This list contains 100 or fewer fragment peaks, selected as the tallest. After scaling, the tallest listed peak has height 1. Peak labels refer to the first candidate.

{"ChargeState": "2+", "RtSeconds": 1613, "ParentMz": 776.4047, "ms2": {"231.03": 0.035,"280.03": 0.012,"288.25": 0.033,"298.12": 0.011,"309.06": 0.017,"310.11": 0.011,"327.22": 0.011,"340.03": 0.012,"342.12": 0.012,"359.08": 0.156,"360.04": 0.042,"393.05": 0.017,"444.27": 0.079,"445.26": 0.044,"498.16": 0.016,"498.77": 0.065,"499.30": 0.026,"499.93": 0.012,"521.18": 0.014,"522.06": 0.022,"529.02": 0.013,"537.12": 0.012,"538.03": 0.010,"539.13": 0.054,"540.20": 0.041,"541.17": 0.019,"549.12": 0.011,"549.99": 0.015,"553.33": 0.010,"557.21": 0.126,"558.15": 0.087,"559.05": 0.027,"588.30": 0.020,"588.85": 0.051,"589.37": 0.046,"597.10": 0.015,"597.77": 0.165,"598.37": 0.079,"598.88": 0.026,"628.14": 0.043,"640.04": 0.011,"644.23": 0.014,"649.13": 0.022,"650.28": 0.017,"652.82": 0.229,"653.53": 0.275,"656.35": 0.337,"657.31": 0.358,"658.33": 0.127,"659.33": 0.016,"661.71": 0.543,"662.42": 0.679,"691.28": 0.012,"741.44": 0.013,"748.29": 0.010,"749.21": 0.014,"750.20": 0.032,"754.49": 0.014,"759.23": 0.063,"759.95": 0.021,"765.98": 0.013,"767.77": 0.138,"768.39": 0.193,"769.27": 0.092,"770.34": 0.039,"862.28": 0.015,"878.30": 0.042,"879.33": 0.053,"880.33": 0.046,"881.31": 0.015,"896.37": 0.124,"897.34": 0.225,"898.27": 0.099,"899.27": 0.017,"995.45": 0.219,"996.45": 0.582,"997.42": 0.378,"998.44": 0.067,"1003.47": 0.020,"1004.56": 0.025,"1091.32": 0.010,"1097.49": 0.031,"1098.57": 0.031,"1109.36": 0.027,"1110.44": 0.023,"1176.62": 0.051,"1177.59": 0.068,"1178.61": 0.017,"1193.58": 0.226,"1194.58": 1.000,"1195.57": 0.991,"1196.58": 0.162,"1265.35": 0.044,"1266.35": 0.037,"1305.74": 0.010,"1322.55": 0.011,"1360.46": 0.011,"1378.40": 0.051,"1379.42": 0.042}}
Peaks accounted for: y12(2+) 661.71, y6 656.35, y12-H2O(2+) or y12-NH3(2+) 652.82, y11 1193.58, y9 995.45, y11(2+) 597.77, b3 359.08, b5 557.21, b8 896.37, y4 444.27, b5-H2O 539.13, b8-NH3 879.33, y11-NH3 1176.62, b3 isotope 360.04, b8-H2O 878.30, b2 231.03, y2 288.25, y11-H2O(2+) 588.30
Likeliest peptide: TEQPTPELPDGVIR (confidence 0.99)
Formula: C67H110N18O24
Monoisotopic mass: 1550.7940 Da
Share of listed intensity explained: 26%
Source protein: Peptidase S9 family protein (VNG_0409C, Q9HS46)
Species: Halobacterium salinarum
Peptide ends: one end was not made by the enzyme
Order not fixed by the main ion series: T1-E2, P4-T5, P6-L8, P9-D10, G11-V12, I13-R14

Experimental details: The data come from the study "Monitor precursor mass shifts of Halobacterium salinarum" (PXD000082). Species listed for the study: Halobacterium salinarum and Homo sapiens. Conditions of this sample: strain: NRC-1; material: gas vesicle-depleted cell lysate; medium: complex Halobacterium medium with trace metals (CM+). Protein digestion was performed with trypsin. The instrument in this experiment was LTQ Orbitrap; ions were fragmented by CID. Low-resolution MS/MS; allow 0.5 m/z on fragment masses.